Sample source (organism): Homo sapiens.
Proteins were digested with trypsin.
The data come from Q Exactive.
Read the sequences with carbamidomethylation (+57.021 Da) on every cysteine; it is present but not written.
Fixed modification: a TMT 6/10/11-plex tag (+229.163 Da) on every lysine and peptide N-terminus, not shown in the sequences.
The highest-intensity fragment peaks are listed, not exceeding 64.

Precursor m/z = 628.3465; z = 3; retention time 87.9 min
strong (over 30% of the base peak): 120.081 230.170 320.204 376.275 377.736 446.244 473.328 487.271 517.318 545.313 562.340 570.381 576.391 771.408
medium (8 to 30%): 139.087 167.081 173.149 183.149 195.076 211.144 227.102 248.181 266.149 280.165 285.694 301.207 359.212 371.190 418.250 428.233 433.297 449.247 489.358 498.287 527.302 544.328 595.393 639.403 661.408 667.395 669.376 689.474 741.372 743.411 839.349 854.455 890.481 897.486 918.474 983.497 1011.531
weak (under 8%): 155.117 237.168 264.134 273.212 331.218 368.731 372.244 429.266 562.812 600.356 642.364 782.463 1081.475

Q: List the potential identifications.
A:
#1 AQS[Phospho]ENLELLSLK, 0.99

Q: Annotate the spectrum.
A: 230.17 (whole tag), 273.21 (a1), 301.21 (b1), 376.28 (y1), 429.27 (b2), 489.36 (y2), 498.29 (b3-H3PO4), 576.39 (y3), 689.47 (y4), 741.37 (b5-H3PO4), 839.35 (b5), 854.46 (b6-H3PO4), 983.50 (b7-H3PO4), 1081.48 (b7)

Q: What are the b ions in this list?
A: b1, b2, b5 and b7.

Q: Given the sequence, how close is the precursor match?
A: The calculated m/z comes out at 628.3479, for an error of -2.2 ppm.

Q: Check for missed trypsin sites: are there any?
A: None.